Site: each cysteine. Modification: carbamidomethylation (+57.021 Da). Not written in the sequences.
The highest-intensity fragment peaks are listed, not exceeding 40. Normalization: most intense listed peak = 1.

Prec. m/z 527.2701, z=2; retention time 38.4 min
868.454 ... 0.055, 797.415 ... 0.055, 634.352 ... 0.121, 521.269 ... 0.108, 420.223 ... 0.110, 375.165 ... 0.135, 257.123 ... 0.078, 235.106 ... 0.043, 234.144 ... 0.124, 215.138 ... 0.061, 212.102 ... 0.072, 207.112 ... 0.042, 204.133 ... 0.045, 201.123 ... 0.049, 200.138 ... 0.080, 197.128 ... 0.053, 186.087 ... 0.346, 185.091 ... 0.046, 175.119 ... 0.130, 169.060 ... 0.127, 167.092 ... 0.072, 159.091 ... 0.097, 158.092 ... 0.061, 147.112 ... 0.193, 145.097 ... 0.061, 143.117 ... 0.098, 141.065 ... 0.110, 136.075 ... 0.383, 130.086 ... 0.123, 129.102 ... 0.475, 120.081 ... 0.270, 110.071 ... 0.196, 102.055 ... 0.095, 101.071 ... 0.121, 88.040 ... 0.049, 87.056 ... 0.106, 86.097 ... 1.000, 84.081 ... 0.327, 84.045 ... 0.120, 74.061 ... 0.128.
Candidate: ANAYLTWSK - 99%
PTMs: none; Error: -3.3 ppm; Explained intensity: 73%; Organism: Phaeodactylum tricornutum; Neutral mass: 1052.526 Da; Order taken from the database: A1-N2
Peaks accounted for:
868.454 ... 0.055 "y7", 797.415 ... 0.055 "y6", 634.352 ... 0.121 "y5", 521.269 ... 0.108 "y4", 420.223 ... 0.110 "y3", 375.165 ... 0.135 "internal TWS", 257.123 ... 0.078 "b3", 235.106 ... 0.043 "internal AY", 234.144 ... 0.124 "y2", 215.138 ... 0.061 "internal LT", 212.102 ... 0.072 "unknown", 207.112 ... 0.042 "internal AY-28", 204.133 ... 0.045 "unknown", 201.123 ... 0.049 "unknown", 200.138 ... 0.080 "unknown", 197.128 ... 0.053 "internal LT-18", 186.087 ... 0.346 "b2", 185.091 ... 0.046 "unknown", 175.119 ... 0.130 "unknown", 169.060 ... 0.127 "b2-17", 167.092 ... 0.072 "unknown", 159.091 ... 0.097 "imm. W", 158.092 ... 0.061 "a2", 147.112 ... 0.193 "y1", 145.097 ... 0.061 "unknown", 143.117 ... 0.098 "unknown", 141.065 ... 0.110 "unknown", 136.075 ... 0.383 "imm. Y", 130.086 ... 0.123 "y1-17", 129.102 ... 0.475 "y1-18", 120.081 ... 0.270 "unknown", 110.071 ... 0.196 "unknown", 102.055 ... 0.095 "unknown", 101.071 ... 0.121 "unknown", 88.040 ... 0.049 "unknown", 87.056 ... 0.106 "imm. N", 86.097 ... 1.000 "imm. L/I", 84.081 ... 0.327 "imm. K-17", 84.045 ... 0.120 "unknown", 74.061 ... 0.128 "imm. T".

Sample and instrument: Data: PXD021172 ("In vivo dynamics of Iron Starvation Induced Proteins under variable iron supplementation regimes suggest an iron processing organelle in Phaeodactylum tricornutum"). Origin (species): Phaeodactylum tricornutum. Sample conditions: material: cells. The proteins had been digested by trypsin. Which instrument? Q Exactive Plus.